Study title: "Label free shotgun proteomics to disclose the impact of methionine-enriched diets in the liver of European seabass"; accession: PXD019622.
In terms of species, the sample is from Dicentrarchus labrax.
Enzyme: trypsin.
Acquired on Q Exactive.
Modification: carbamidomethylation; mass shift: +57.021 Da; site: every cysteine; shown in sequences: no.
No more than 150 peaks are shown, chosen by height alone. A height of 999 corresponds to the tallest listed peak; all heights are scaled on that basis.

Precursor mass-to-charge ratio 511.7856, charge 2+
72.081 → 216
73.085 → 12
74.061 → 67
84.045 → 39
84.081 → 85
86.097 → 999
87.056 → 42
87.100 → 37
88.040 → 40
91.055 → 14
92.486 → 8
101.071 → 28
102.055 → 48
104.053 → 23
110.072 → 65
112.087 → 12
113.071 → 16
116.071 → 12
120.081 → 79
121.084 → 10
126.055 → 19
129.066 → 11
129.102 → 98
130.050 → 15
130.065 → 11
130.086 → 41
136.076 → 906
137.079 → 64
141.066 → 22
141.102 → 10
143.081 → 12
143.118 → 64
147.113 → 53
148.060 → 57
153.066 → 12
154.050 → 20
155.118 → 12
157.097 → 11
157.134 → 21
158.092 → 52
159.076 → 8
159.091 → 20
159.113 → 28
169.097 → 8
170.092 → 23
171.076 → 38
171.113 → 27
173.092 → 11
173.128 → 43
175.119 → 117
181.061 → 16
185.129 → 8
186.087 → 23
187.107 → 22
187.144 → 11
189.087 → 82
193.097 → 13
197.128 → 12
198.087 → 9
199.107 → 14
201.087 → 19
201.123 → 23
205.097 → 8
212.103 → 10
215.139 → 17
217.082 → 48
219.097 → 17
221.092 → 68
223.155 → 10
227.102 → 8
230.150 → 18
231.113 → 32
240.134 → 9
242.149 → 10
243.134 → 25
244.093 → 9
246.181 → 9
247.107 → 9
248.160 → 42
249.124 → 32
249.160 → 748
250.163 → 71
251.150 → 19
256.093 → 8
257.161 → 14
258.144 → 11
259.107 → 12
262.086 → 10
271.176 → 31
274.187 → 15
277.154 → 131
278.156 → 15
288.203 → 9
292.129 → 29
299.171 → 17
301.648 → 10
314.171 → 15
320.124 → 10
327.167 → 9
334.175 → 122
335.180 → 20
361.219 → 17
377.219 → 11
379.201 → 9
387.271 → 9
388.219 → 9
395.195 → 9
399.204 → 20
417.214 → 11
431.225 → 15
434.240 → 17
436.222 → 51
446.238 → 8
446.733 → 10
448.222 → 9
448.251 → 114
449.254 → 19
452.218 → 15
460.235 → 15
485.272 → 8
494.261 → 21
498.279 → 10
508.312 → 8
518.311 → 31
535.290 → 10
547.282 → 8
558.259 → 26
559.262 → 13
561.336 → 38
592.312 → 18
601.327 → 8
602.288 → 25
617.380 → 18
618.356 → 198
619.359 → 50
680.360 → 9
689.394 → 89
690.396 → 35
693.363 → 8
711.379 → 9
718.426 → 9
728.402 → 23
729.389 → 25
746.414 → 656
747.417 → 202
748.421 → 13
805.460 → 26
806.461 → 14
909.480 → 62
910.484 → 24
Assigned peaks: 86.097 L/I immonium; 136.076 Y immonium; 249.160 a2+; 746.414 y8+; 72.081 V immonium; 747.417 y8+ M+1; 618.356 y6+; 277.154 b2+; 334.175 b3+; 175.119 y1+; 448.251 y4+; 689.394 y7+; 250.163 a2+ M+1; 221.092 int. YG; 143.118 int. GL-CO; 137.079 Y immonium M+1; 909.480 y9+; 158.092 y1-NH3+; 619.359 y6+ M+1; 173.128 int. LS-CO; 561.336 y5+; 87.100 L/I immonium M+1; 690.396 y7+ M+1; 292.129 int. YGA; 159.113 int. SV-CO; 101.071 int. GA-CO; 171.113 int. GL; 729.389 y8-NH3+; 910.484 y9+ M+1; 186.087 int. GAG; 728.402 y8-H2O+; 201.123 int. LS; 187.107 int. SV; 335.180 b3+ M+1; 449.254 y4+ M+1; 361.219 y3+; 299.171 int. GAGL; 274.187 y2+; 431.225 y4-NH3+; 278.156 b2+ M+1; 257.161 y2-NH3+; 748.421 y8+ M+2; 193.097 int. YG-CO; 73.085 V immonium M+1; 112.087 R-NH3 immonium; 129.066 int. GA; 258.144 int. GLS; 242.149 int. AGL; 446.733 y9-NH3++; 240.134 int. GLS-H2O; 446.238 y9-H2O++; 169.097 int. SV-H2O; 601.327 y6-NH3+
Call: LYGAGLSSVR (0.99)
Mods: none
Theoretical neutral mass: 1021.5556 Da
Precursor error: +1.0 ppm
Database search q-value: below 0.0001
Species: Dicentrarchus labrax
Measured neutral mass: 1021.557 Da
Residues the ladder does not order: none
Likely interfering peptide: NM[Oxidation]LHITDTGVGMTK/3 at m/z 511.92, with 147.113 y1+; 248.160 y2+; 262.086 b2+; 379.201 y3+; 436.222 y4+; 535.290 y5+; 592.312 y6+; 693.363 y7+